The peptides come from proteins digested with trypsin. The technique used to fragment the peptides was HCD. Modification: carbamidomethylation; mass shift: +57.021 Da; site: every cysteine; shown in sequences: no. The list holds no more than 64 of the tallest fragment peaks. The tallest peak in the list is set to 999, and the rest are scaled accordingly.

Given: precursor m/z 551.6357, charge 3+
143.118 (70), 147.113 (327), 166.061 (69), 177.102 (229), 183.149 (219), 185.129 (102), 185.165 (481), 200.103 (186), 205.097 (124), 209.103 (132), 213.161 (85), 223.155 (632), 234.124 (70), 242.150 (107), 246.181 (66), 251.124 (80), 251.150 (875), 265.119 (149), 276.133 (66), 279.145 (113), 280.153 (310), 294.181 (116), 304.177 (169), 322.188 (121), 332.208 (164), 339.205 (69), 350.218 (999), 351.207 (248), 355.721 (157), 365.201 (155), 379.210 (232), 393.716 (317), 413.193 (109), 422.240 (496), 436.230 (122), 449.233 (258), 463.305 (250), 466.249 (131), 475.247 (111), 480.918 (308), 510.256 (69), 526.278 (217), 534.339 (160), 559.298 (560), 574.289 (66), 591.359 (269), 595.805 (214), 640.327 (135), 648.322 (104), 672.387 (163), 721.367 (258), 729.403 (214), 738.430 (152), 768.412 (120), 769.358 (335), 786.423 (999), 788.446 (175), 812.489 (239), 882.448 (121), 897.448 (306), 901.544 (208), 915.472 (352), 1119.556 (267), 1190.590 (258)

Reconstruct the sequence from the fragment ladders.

The precursor ion (m/z 551.6357, charge 3+) has a neutral mass of 1651.885 Da.

y ions, from the C-terminus, starting at water plus a proton (19.018):
y1 147.113: +128.095 = K
y2 294.181: +147.068 = F
y3 351.207: +57.026 = G
y4 422.240: +71.033 = A
y5 559.298: +137.058 = H
y6 672.387: +113.089 = L/I
y7 729.403: +57.016 = G
y8 786.423: +57.020 = G
y9 915.472: +129.049 = E
y11 1119.556: +204.084 = a mass that would fit F + G
y12 1190.590: +71.034 = A
From the last y ion up to MH+: 462.30 = a stretch that the mass alone does not identify

b ladder as read from the N-terminus, with a proton (1.007) as the base:
b2 213.161: +212.154 = a mass that would fit L/I + V
b3 350.218: +137.057 = H
b4 463.305: +113.087 = L/I
b5 534.339: +71.034 = A
b6 591.359: +57.020 = G
b7 738.430: +147.071 = F

Putting the steps together: [gap 212.154]HLAGFEGGLHAGFK. This is not a full sequence. Read L as L or I.

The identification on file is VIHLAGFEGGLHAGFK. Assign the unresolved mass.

VI weighs 212.152, for the gap of 212.154.
Calculated mass 1651.883 Da; observed 1651.885 Da.

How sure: almost certain, 99%
Labelled peaks: 147.113 y1+ | 177.102 internal-GF-CO | 185.129 internal-LA | 185.165 a2+ | 205.097 internal-GF | 209.103 internal-HA | 213.161 b2+ | 223.155 internal-IH-CO | 242.150 internal-LAG | 251.150 internal-IH | 276.133 internal-AGF | 280.153 y5++ | 294.181 y2+ | 322.188 internal-HLA | 332.208 b3-H2O+ | 350.218 b3+ | 351.207 y3+ | 365.201 y7++ | 379.210 internal-HLAG | 393.716 y8++ | 413.193 internal-HAGF | 422.240 y4+ | 449.233 y9-H2O++ | 463.305 b4+ | 480.918 y14+++ | 534.339 b5+ | 559.298 y5+ | 591.359 b6+ | 595.805 y12++ | 672.387 y6+ | 729.403 y7+ | 738.430 b7+ | 768.412 y15-H2O++ | 786.423 y8+ | 897.448 y9-H2O+ | 915.472 y9+ | 1119.556 y11+ | 1190.590 y12+